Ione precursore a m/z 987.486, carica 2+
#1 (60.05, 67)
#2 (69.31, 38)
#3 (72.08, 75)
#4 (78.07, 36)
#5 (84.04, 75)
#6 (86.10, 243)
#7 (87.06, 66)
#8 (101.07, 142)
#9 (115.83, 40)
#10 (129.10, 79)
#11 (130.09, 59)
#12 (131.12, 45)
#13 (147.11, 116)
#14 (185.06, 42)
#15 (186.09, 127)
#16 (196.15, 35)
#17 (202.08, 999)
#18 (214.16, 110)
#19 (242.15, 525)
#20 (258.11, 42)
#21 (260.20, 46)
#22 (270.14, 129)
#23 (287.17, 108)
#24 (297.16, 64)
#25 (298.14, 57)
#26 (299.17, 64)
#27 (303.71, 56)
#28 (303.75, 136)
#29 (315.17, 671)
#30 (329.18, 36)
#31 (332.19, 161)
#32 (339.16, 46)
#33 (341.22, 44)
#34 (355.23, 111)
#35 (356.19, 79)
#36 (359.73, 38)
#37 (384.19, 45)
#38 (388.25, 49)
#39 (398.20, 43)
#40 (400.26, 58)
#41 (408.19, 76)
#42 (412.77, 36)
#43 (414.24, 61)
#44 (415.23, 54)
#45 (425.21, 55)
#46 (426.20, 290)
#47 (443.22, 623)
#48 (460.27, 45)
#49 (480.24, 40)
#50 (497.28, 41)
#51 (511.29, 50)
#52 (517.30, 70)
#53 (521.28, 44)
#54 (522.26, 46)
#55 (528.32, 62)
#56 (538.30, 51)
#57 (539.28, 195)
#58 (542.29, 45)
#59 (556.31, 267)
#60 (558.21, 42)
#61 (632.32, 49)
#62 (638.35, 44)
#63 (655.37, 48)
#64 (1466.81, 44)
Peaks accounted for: 147.11 y1; 260.20 y2; 388.25 y3; 517.30 y4; 632.32 y5; 202.08 b2; 315.17 b3; 443.22 b4; 556.31 b5; 655.37 b6; 129.10 y1-H2O; 130.09 y1-NH3; 185.06 b2-NH3; 297.16 b3-H2O; 298.14 b3-NH3; 425.21 b4-H2O; 426.20 b4-NH3; 538.30 b5-H2O; 539.28 b5-NH3; 638.35 b6-NH3; 60.05 a1; 287.17 a3; 415.23 a4; 214.16 int LQ-CO; 242.15 int LQ; 258.11 int EQ; 341.22 int QIV; 355.23 int LQI; 356.19 int NLQ; 72.08 imm(V); 84.04 imm(E-H2O); 86.10 imm(L/I); 87.06 imm(N); 101.07 imm(Q)
Matches:
- SNLQIVTSGPETDDEQIK - 0.99
PTMs: none | Elemental formula: C82H136N22O34 | Calculated mass: 1972.9589 Da | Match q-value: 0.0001 | Protein match: Cardiolipin synthase (FTRO_0012500, A0A3F3HD44) | Protein's organism: Fructobacillus tropaeoli | Residues the ladder does not order: S1-N2, T7-D13

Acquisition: The sample is from Fructobacillus tropaeoli. Sample details: strain: CRL 2034; material: cell-free extract; medium: MRSf; time: 24 h growth; extract: size-exclusion chromatography selenium peak fraction, trypsin digest. Proteins were digested with trypsin. Setup: Q Exactive HF, HCD.